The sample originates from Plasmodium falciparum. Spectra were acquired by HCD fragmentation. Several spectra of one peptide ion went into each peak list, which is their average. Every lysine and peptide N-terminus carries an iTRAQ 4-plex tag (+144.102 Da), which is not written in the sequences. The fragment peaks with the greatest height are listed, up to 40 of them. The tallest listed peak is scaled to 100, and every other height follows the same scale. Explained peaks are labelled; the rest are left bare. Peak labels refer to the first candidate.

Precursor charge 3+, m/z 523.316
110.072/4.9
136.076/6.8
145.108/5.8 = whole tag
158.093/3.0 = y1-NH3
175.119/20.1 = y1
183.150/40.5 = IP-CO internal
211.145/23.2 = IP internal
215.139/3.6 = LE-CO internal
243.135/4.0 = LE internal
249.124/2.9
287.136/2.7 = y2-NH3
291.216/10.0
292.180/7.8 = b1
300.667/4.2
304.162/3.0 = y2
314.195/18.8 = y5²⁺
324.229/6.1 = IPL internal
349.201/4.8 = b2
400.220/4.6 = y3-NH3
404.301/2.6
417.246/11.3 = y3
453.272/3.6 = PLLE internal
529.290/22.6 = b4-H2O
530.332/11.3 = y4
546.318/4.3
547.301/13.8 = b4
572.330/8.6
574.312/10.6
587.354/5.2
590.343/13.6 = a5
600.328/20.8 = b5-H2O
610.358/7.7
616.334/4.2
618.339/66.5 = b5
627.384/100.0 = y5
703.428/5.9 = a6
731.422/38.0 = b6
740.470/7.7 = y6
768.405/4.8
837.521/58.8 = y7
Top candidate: FGPTAIPLPLLER
How sure: 99%
Next best: nothing close
Molecular formula: C72[13C]3H122N17[15N]O18
Calculated monoisotopic mass: 1566.9255 Da
Order not shown by the fragments: P3-T4